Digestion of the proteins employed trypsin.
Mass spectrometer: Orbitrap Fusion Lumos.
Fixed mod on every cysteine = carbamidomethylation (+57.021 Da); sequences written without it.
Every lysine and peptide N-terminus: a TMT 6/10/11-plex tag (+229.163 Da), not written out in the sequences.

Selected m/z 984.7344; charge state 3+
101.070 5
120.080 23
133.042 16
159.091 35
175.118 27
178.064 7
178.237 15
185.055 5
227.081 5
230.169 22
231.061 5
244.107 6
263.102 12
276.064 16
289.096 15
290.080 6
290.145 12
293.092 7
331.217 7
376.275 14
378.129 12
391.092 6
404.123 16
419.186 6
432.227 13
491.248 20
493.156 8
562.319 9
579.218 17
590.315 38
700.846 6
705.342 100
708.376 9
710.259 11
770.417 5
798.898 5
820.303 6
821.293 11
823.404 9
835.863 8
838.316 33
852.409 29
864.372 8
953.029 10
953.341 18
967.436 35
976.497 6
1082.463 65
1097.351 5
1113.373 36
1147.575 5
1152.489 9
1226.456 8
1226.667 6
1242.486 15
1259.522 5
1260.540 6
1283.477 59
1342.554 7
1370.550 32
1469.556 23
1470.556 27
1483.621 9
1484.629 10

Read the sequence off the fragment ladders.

Neutral mass 2951.181 Da (precursor m/z 984.7344, 3+).

We read the y series from the C-terminus, starting from water plus a proton (19.018):
y1 175.118: +156.100 = R
y2 290.145: +115.027 = D
y3 419.186: +129.041 = E
y4 579.218: +160.032 = C(+57.02)
y5 710.259: +131.041 = M
y6 838.316: +128.057 = Q
y7 953.341: +115.025 = D
y8 1113.373: +160.032 = C(+57.02)
y9 1226.456: +113.083 = L/I
y10 1283.477: +57.021 = G
y11 1469.556: +186.079 = W
Spacing between the final y ion and MH+: 1482.63 = residues left unassigned

b ladder (N-terminus first), start = proton (1.007):
b1 331.217: +330.210 = T with the terminal +229.16
b2 491.248: +160.031 = C(+57.02)
b3 590.315: +99.067 = V
b4 705.342: +115.027 = D
b5 852.409: +147.067 = F
b6 967.436: +115.027 = D
b7 1082.463: +115.027 = D
b8 1242.486: +160.023 = C(+57.02)
b9 1370.550: +128.064 = Q

From b 1370.550, y 1469.556 and the neutral mass: 113.09 = L/I

So the match is TCVDFDDCQIWGICDQMCEDR, and its mass works out to 2951.186 Da. Note that the steps do not separate L from I.

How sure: 0.99
Peak labels:
101.070  imm(Q)
120.080  imm(F)
133.042  imm(C(cam))
159.091  imm(W)
175.118  y1+
230.169  tag ion
231.061  int. DD
244.107  int. WG
263.102  int. DF
276.064  int. DC
289.096  int. CQ
290.080  int. CE
290.145  y2+
331.217  b1+
378.129  int. DFD
391.092  int. DDC
404.123  int. DCQ
419.186  y3+
491.248  b2+
493.156  int. DFDD
562.319  a3+
579.218  y4+
590.315  b3+
705.342  b4+
710.259  y5+
820.303  y6-H2O+
821.293  y6-NH3+
838.316  y6+
852.409  b5+
953.341  y7+
967.436  b6+
1082.463  b7+
1113.373  y8+
1226.456  y9+
1242.486  b8+
1283.477  y10+
1342.554  a9+
1370.550  b9+
1469.556  y11+
1470.556  y11+ iso1